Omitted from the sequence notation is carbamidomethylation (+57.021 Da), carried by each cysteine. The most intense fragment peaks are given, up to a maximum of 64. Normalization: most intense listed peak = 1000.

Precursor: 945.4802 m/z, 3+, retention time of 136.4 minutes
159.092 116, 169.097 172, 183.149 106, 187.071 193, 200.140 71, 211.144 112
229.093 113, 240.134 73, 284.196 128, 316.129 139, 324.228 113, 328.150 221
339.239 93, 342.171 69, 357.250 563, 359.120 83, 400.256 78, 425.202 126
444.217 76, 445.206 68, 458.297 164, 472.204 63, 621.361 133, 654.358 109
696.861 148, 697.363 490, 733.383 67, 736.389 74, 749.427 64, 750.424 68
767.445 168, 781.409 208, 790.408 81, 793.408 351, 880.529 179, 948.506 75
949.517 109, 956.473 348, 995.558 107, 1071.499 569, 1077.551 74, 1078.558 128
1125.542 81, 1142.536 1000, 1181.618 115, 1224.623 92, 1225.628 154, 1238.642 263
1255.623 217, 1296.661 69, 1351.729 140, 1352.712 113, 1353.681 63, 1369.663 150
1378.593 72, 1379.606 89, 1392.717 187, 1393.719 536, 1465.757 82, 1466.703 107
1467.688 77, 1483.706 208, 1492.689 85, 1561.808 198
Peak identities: {"357.250": "y3+", "458.297": "y4+", "621.361": "y5+", "736.389": "y6+", "793.408": "y7+", "956.473": "y8+", "1071.499": "y9+", "1142.536": "y10+", "1255.623": "y11+", "1369.663": "y12+", "1483.706": "y13+", "316.129": "b2+", "654.358": "b5+", "767.445": "b6+", "880.529": "b7+", "995.558": "b8+", "1181.618": "b10+", "1238.642": "b11+", "1351.729": "b12+", "1465.757": "b13+", "733.383": "b13++", "790.408": "b14++", "339.239": "y3-H2O+", "749.427": "b6-H2O+", "750.424": "b6-NH3+", "1561.808": "b14-H2O+", "781.409": "b14-H2O++", "183.149": "PI-CO internal", "187.071": "DA internal", "211.144": "PI internal", "229.093": "NN internal", "324.228": "PIL internal", "359.120": "DADG internal", "159.092": "imm(W)"}
Matches:
1. WEKPILIDADGINNLADYGDYTPLK | 0.99
Mods: none | Mass error: +0.5 ppm | Intensity explained: 63% | Backbone bonds with an ion: 18 of 24 | From protein: Bifunctional NAD(P)H-hydrate repair enzyme Nnr (nnr, O67377) | Species: Aquifex aeolicus | Order not fixed by the main ion series: W1-E2, K3-I5, A9-D10, P23-K25

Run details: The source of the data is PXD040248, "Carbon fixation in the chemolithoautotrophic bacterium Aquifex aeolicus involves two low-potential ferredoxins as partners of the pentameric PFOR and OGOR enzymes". The sample was sourced from Aquifex aeolicus. Proteins were proteolysed with trypsin. Mass spectrometer Q Exactive, fragmentation HCD.